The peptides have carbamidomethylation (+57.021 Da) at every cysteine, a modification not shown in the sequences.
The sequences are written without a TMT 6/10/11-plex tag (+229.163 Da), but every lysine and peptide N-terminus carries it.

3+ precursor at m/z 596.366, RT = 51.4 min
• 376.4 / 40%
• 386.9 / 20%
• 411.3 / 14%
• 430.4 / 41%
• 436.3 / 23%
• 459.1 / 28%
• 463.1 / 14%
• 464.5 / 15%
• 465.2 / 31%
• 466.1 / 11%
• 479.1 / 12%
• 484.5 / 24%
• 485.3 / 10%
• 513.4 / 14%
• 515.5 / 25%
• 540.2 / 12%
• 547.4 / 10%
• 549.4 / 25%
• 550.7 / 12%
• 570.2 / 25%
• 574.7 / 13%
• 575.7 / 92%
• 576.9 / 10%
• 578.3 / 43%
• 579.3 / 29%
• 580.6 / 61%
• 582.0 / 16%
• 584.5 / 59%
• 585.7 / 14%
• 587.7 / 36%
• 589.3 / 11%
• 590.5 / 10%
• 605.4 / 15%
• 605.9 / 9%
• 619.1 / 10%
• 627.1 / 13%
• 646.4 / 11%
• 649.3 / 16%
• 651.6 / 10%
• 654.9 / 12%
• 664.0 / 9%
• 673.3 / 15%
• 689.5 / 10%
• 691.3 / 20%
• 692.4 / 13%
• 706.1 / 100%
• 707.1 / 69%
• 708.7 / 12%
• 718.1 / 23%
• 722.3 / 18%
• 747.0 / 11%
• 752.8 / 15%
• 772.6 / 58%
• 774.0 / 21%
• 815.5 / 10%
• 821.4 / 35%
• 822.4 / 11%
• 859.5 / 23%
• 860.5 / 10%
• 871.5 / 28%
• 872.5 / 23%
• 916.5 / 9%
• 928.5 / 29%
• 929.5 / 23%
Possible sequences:
  SATIAVVGPLADSK [99%]
Mods: only the fixed ones
Calculated mass: 1786.0606 Da
Cleavages seen: 7 of 13
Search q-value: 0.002
Protein: Periplasmic beta-glucosidase (bglX, P33363)
Residues: 410-423
Protein's organism: Escherichia coli
Observed mass: 1786.076 Da
Peak annotations:
• 376.4 / 40% [y1]
• 386.9 / 20% [?]
• 411.3 / 14% [?]
• 430.4 / 41% [y6^2+]
• 436.3 / 23% [b7^2+]
• 459.1 / 28% [?]
• 463.1 / 14% [?]
• 464.5 / 15% [?]
• 465.2 / 31% [b8^2+]
• 466.1 / 11% [?]
• 479.1 / 12% [?]
• 484.5 / 24% [?]
• 485.3 / 10% [?]
• 513.4 / 14% [b9^2+]
• 515.5 / 25% [?]
• 540.2 / 12% [?]
• 547.4 / 10% [?]
• 549.4 / 25% [?]
• 550.7 / 12% [?]
• 570.2 / 25% [?]
• 574.7 / 13% [?]
• 575.7 / 92% [?]
• 576.9 / 10% [?]
• 578.3 / 43% [y3]
• 579.3 / 29% [?]
• 580.6 / 61% [?]
• 582.0 / 16% [?]
• 584.5 / 59% [?]
• 585.7 / 14% [?]
• 587.7 / 36% [?]
• 589.3 / 11% [?]
• 590.5 / 10% [?]
• 605.4 / 15% [b11^2+]
• 605.9 / 9% [?]
• 619.1 / 10% [?]
• 627.1 / 13% [?]
• 646.4 / 11% [?]
• 649.3 / 16% [y4]
• 651.6 / 10% [?]
• 654.9 / 12% [?]
• 664.0 / 9% [?]
• 673.3 / 15% [b5]
• 689.5 / 10% [?]
• 691.3 / 20% [?]
• 692.4 / 13% [?]
• 706.1 / 100% [?]
• 707.1 / 69% [?]
• 708.7 / 12% [?]
• 718.1 / 23% [?]
• 722.3 / 18% [?]
• 747.0 / 11% [?]
• 752.8 / 15% [?]
• 772.6 / 58% [?]
• 774.0 / 21% [?]
• 815.5 / 10% [?]
• 821.4 / 35% [?]
• 822.4 / 11% [?]
• 859.5 / 23% [y6]
• 860.5 / 10% [y6 isotope]
• 871.5 / 28% [b7]
• 872.5 / 23% [?]
• 916.5 / 9% [y7]
• 928.5 / 29% [b8]
• 929.5 / 23% [?]

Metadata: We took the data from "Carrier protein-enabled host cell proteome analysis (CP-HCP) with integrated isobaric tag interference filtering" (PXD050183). Derived from Escherichia coli. Sample details: strain: DH5-alpha; material: cell lysate digest; medium: LB broth. The protein sample was treated with trypsin for digestion. Tandem mass spectra were obtained on Orbitrap Fusion by means of CID fragmentation. Fragments were measured at unit resolution, so match them within 0.5 m/z.